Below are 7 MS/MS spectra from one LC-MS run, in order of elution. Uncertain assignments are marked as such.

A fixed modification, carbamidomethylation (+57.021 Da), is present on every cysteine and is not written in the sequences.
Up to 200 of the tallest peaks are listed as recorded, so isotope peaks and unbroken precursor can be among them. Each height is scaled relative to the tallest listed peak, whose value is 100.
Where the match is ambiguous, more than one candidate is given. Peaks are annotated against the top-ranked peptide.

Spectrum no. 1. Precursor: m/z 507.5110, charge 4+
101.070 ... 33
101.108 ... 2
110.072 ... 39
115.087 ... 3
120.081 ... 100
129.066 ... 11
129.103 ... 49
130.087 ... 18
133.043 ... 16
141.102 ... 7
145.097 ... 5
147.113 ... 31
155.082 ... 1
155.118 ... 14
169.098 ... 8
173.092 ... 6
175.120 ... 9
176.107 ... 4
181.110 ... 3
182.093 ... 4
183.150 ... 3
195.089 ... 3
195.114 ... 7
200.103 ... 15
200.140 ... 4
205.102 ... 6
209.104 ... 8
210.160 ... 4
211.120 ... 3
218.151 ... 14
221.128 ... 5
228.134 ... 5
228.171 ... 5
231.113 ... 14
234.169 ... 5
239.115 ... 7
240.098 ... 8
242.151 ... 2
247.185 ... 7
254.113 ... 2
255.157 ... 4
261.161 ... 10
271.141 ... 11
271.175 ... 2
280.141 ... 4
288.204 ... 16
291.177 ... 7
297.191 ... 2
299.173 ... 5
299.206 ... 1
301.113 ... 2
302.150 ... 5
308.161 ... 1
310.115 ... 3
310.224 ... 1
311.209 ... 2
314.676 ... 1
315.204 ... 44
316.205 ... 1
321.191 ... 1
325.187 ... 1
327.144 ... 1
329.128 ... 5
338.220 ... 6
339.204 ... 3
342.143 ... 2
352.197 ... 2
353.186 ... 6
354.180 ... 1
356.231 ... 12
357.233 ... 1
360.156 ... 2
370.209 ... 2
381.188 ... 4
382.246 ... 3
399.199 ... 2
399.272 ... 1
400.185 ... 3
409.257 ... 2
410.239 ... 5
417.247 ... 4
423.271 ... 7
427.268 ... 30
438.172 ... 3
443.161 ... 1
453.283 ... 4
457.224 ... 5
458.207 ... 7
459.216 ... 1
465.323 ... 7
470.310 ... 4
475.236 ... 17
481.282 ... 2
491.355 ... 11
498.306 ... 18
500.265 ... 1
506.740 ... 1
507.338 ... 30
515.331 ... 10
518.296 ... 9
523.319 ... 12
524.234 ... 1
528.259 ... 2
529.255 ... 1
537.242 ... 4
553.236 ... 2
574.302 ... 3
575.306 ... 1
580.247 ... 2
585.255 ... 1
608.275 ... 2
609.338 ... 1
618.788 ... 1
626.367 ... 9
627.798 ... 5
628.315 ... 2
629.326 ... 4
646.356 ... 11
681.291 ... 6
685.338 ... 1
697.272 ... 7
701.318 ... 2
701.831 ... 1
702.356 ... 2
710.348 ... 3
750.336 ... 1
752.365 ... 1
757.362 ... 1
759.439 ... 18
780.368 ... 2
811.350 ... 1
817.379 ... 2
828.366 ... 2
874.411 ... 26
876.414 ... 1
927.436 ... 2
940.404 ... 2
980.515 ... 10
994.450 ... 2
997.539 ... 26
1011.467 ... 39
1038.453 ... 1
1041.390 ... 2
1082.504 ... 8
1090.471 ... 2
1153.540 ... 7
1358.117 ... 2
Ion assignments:
147.11  y1
218.15  y2
315.20  y3
475.24  y4
574.30  y5
702.36  y6
817.38  y7
874.41  y8
1011.47  y9
1082.50  y10
1153.54  y11
627.80  y12 2+
228.17  b2
356.23  b3
427.27  b4
498.31  b5
626.37  b6
129.10  y1-H2O
130.09  y1-NH3
200.14  y2-H2O
297.19  y3-H2O
457.22  y4-H2O
458.21  y4-NH3
685.34  y6-NH3
994.45  y9-NH3
618.79  y12-H2O 2+
210.16  b2-H2O
338.22  b3-H2O
339.20  b3-NH3
409.26  b4-H2O
410.24  b4-NH3
481.28  b5-NH3
609.34  b6-NH3
500.27  b10-NH3 2+
101.11  a1
399.27  a4
470.31  a5
141.10  internal-PA-CO
145.10  internal-TA-CO
155.08  internal-TA-H2O
169.10  internal-PA
173.09  internal-TA
181.11  internal-AH-CO
195.09  internal-HG
200.10  internal-QA
209.10  internal-AH
228.13  internal-VQ
271.14  internal-QAA
280.14  internal-AAH
299.17  internal-VQA
301.11  internal-GDQ
310.12  internal-HGD
329.13  internal-CPA
370.21  internal-VQAA
381.19  internal-TAAH
399.20  internal-QAAQ
400.19  internal-GDQV
438.17  internal-HGDQ
101.07  Imm-Q
110.07  Imm-H
120.08  Imm-F
133.04  Imm-C(cam)
316.21  y3 iso1
357.23  b3 iso1
575.31  y5 iso1
ID: KVQAAQFTAAHGDQVCPAK [99%]
Calculated mass: 2026.0054 Da | Cleavages seen: 17 of 18 | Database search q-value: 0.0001 | From protein: Alkyl hydroperoxide reductase C (HMPREF9195_01666, A0AA87TEP1)

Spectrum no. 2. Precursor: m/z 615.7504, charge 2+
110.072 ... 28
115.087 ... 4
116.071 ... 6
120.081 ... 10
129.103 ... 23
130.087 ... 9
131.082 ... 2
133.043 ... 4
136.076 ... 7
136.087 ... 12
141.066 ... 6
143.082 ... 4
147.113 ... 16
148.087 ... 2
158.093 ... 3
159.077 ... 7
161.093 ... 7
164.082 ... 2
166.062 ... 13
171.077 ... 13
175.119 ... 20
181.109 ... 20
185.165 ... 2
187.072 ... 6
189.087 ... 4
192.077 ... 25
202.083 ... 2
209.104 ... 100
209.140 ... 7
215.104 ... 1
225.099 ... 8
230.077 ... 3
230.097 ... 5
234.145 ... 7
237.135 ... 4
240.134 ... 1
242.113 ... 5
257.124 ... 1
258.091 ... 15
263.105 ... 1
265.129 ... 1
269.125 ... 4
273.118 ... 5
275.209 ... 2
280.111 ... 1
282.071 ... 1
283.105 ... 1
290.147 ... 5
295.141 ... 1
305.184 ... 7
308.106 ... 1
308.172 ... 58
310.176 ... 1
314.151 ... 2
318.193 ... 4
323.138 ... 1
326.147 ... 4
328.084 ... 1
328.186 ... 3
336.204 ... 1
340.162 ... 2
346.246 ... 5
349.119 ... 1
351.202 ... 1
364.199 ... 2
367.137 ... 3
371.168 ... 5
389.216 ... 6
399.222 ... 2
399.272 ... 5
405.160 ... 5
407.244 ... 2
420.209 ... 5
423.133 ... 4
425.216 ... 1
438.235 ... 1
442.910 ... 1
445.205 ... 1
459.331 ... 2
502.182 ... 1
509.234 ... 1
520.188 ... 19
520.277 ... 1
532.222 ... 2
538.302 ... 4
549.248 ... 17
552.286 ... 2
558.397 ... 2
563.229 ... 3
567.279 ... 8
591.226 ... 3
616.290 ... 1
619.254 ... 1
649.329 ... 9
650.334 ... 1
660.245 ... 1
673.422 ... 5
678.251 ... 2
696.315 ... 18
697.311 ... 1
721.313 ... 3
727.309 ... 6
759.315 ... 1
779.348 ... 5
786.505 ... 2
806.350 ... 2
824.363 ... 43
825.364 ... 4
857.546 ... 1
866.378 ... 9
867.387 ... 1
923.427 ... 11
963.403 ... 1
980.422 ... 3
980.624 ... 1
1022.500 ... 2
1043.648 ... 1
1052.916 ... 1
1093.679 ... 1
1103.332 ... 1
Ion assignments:
175.12  y1
290.15  y2
389.22  y3
549.25  y4
696.32  y5
187.07  b2
158.09  y1-NH3
532.22  y4-NH3
779.35  y6-CH4SO
980.42  y8-CH4SO
283.11  b3-H2O
159.08  a2
273.12  a3
120.08  Imm-F
133.04  Imm-C(cam)
ID: ADNSM[Oxidation]FCVDR [90%]
Calculated mass: 1229.4805 Da | Cleavages seen: 6 of 9 | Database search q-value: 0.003 | From protein: Ig-like domain-containing protein (HMPREF9195_00510, A0AA87TFS6)
Probable second peptide in the scan: TSANAIDVIAKK/2 at m/z 615.86, with y1 147.11, b2 189.09, y2 275.21, y3 346.25, b5 445.21, y4 459.33, y5 558.40, y6 673.42, y8 857.55

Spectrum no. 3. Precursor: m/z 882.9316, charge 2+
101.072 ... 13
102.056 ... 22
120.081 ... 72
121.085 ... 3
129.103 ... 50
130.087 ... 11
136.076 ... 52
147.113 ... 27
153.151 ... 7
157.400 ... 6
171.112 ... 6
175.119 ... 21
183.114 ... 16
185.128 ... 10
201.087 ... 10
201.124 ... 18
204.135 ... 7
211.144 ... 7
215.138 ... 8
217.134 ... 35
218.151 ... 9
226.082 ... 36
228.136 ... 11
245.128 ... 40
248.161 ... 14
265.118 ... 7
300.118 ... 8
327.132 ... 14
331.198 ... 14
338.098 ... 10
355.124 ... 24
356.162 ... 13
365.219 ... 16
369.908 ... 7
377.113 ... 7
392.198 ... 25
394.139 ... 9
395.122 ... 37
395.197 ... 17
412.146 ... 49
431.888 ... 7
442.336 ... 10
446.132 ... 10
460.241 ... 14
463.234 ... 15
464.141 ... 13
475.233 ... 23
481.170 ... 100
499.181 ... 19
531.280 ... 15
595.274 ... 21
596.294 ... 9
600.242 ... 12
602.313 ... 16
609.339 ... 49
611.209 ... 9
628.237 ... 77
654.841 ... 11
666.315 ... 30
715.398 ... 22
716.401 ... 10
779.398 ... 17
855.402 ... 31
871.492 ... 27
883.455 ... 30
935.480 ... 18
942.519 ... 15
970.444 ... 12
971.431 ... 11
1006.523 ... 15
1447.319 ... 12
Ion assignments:
147.11  y1
248.16  y2
395.20  y3
595.27  y5
666.32  y6
779.40  y7
935.48  y9
1006.52  y10
226.08  b2
355.12  b3
412.15  b4
499.18  b5
129.10  y1-H2O
130.09  y1-NH3
331.20  y3-CH4SO
460.24  y4-CH4SO
531.28  y5-CH4SO
602.31  y6-CH4SO
715.40  y7-CH4SO
871.49  y9-CH4SO
942.52  y10-CH4SO
338.10  b3-NH3
394.14  b4-H2O
395.12  b4-NH3
481.17  b5-H2O
628.24  b6-H2O
327.13  a3
185.13  internal-LA
201.09  internal-AE
228.14  internal-AGV
101.07  Imm-Q
102.06  Imm-E
120.08  Imm-F
121.09  Imm-F iso1
716.40  y7-CH4SO iso1
ID: [Gln->pyro-Glu]-QNEGSFLAGVLAAEM[Oxidation]TK [99%]
Calculated mass: 1763.8400 Da | Cleavages seen: 12 of 16 | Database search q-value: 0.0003 | From protein: ABC transporter substrate-binding protein PnrA-like domain-containing protein (HMPREF9195_01189, A0AA87NRV4)

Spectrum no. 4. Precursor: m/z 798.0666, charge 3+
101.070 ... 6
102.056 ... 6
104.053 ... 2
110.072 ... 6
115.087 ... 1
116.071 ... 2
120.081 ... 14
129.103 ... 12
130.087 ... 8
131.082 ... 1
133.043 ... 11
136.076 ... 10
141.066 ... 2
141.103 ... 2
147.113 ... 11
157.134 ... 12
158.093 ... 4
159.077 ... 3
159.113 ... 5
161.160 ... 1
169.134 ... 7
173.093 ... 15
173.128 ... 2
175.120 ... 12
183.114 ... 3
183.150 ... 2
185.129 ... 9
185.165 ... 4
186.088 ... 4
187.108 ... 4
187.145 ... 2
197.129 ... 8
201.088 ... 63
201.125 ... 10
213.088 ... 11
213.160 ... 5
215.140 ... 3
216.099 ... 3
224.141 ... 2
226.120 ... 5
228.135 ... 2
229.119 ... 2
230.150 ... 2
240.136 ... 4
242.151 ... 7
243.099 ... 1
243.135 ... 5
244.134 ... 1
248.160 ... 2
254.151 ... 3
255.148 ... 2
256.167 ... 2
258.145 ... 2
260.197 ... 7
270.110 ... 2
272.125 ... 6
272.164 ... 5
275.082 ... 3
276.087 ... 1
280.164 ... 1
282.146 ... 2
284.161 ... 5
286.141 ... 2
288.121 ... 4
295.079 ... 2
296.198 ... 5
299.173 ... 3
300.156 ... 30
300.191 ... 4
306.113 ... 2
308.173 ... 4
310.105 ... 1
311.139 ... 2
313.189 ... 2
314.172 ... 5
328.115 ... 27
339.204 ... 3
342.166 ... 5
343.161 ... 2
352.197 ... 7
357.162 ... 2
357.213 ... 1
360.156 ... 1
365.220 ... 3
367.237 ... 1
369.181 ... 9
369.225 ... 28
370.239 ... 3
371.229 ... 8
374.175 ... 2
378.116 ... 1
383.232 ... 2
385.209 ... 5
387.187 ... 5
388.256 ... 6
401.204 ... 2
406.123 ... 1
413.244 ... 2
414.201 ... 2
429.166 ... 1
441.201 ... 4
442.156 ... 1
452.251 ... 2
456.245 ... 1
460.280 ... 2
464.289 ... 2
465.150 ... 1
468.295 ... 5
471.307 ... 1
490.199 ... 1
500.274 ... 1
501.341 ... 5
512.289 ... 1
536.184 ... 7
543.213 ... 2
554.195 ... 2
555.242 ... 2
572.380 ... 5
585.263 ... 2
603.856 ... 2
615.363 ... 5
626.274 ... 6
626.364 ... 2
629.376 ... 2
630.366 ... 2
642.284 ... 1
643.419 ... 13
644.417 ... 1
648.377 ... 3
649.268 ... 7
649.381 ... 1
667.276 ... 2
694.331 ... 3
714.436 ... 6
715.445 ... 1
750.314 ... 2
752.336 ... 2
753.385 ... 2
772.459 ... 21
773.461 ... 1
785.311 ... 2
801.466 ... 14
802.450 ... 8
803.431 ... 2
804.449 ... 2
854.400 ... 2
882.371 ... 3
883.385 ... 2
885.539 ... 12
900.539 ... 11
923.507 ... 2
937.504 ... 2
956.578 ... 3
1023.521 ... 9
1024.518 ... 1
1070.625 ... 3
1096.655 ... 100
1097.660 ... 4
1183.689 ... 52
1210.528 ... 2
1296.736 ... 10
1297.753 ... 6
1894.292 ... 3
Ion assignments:
147.11  y1
260.20  y2
388.26  y3
501.34  y4
572.38  y5
643.42  y6
772.46  y7
885.54  y8
956.58  y9
1070.63  y10
159.08  b2
306.11  b3
554.20  b5
667.28  b6
882.37  b8
129.10  y1-H2O
130.09  y1-NH3
371.23  y3-NH3
141.07  b2-H2O
490.20  b5-CH4SO
536.18  b5-H2O
649.27  b6-H2O
750.31  b7-H2O
131.08  a2
256.17  internal-AAL
272.13  internal-EAA
299.17  internal-LNA
313.19  internal-ALQ
314.17  internal-AIE
328.12  internal-PDD
343.16  internal-DLN
385.21  internal-AIEA
414.20  internal-DLNA
441.20  internal-PDDL
442.16  internal-NPDD
555.24  internal-PDDLN
101.07  Imm-Q
102.06  Imm-E
104.05  Imm-M
644.42  y6 iso1
773.46  y7 iso1
ID: ASM[Oxidation]M[Oxidation]TITNPDDLNAIEAALQLK [99%]
Calculated mass: 2391.1662 Da | Cleavages seen: 15 of 21 | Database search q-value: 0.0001 | From protein: Electron transfer flavoprotein alpha/beta-subunit N-terminal domain-containing protein (HMPREF9195_00089, A0AA87NU80)

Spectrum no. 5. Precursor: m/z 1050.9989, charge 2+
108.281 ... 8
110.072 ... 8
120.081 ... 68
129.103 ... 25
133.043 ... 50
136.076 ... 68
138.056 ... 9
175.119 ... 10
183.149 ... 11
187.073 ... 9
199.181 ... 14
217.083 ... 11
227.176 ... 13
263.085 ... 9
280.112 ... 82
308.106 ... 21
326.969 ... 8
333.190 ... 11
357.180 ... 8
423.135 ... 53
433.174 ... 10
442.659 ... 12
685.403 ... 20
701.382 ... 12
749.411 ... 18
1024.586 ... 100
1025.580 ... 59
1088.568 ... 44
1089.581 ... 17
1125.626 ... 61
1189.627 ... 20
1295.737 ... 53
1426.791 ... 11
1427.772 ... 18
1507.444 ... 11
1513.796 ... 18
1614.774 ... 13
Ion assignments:
175.12  y1
333.19  y3
749.41  y7
1088.57  y10
1189.63  y11
308.11  b2
423.14  b3
685.40  y7-CH4SO
1024.59  y10-CH4SO
1125.63  y11-CH4SO
1295.74  y13-CH4SO
133.04  a1
280.11  a2
187.07  internal-EG
217.08  internal-DT
120.08  Imm-F
ID: CFDTSMGLTPLEGLVM[Oxidation]GTR [90%]
Calculated mass: 2099.9690 Da | Cleavages seen: 7 of 18 | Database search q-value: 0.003 | From protein: Acetate kinase (ackA, A0AA87TG05)

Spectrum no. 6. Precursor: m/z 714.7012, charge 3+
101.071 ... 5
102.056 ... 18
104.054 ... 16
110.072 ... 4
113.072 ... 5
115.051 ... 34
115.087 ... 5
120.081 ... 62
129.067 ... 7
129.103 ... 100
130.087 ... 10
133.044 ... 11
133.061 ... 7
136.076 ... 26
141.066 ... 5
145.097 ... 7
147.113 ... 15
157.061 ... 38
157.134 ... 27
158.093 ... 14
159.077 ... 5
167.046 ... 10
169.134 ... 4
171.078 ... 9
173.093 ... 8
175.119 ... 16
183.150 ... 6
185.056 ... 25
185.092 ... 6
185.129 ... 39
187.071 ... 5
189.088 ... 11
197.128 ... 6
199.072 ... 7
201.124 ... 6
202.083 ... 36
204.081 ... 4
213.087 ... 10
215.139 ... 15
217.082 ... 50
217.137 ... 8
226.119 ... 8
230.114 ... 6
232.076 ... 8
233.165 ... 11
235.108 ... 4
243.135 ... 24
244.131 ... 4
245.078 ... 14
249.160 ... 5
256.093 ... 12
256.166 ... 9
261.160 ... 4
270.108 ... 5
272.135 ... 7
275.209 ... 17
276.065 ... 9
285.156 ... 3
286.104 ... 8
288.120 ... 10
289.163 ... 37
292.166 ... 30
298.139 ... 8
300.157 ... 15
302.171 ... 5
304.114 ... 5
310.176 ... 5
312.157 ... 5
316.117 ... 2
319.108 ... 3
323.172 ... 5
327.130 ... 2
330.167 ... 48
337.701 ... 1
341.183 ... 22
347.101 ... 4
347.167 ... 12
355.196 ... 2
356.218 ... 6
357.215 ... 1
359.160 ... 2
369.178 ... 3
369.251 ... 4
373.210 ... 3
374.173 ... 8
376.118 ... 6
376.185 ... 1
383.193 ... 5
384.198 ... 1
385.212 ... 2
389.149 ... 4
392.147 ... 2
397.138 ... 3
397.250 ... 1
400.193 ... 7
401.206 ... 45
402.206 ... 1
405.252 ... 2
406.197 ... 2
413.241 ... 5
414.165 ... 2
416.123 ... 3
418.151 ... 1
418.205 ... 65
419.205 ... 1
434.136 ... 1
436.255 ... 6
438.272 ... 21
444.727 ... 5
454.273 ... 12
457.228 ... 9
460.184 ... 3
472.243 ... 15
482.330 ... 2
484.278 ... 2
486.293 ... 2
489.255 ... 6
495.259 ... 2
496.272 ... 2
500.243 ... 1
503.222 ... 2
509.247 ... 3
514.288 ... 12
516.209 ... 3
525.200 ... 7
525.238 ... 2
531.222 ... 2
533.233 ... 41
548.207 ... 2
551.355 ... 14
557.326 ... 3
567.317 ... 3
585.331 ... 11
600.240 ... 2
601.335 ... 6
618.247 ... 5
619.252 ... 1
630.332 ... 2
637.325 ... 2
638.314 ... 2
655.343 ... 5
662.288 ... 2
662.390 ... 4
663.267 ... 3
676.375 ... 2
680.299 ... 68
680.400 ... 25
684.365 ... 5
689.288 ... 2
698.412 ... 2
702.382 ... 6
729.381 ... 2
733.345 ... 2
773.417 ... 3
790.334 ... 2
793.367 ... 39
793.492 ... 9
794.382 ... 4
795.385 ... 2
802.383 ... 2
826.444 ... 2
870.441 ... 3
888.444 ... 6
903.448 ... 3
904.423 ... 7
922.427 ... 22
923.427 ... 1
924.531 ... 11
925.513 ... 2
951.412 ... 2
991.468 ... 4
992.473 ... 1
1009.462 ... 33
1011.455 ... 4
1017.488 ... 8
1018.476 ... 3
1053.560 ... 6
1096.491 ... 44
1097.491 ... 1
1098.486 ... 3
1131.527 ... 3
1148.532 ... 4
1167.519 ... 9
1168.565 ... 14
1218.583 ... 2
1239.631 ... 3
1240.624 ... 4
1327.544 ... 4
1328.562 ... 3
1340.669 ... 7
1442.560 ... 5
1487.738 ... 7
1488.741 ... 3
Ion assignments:
147.11  y1
275.21  y2
438.27  y3
551.36  y4
680.40  y5
793.49  y6
397.25  y6 2+
924.53  y7
1053.56  y8
1239.63  y10
1340.67  y11
1487.74  y12
202.08  b2
414.17  b4
655.34  b6
903.45  b8
1218.58  b11
129.10  y1-H2O
130.09  y1-NH3
662.39  y5-H2O
185.06  b2-NH3
397.14  b4-NH3
525.24  b5-NH3
637.33  b6-H2O
638.31  b6-NH3
102.06  Imm-E
104.05  Imm-M
120.08  Imm-F
136.08  Imm-Y
1488.74  y12 iso1
ID: SNPDKLFTADEMIEIYKK [99%]
Calculated mass: 2141.0715 Da | Cleavages seen: 13 of 17 | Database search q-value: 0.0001 | From protein: Enolase (eno, A0AA87NK67)
Probable second peptide in the scan: TDIAIALDCASSELFDEGGR/3 at m/z 714.00, with y1 175.12, b2 217.08, y3 289.16, b3 330.17, b4 401.21, y4 418.21, b5 514.29, y5 533.23, b6 585.33, y6 680.30, b7 698.41, y8 922.43, y9 1009.46, y10 1096.49

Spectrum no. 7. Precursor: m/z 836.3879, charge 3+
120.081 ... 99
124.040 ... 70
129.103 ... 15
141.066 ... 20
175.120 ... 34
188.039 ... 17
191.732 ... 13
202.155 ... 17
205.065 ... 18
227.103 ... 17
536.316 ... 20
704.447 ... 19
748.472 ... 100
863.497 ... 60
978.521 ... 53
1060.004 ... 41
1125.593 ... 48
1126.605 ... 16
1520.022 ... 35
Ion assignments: none
ID: no peptide assigned

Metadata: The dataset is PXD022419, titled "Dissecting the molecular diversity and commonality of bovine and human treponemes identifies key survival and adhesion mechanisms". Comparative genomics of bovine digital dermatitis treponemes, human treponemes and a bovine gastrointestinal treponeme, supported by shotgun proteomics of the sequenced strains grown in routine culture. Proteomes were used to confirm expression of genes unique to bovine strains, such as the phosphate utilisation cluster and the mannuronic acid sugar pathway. The sample: organism: Treponema sp. T19; material: cell pellet. Cleavage enzyme: trypsin. Acquired on Q Exactive.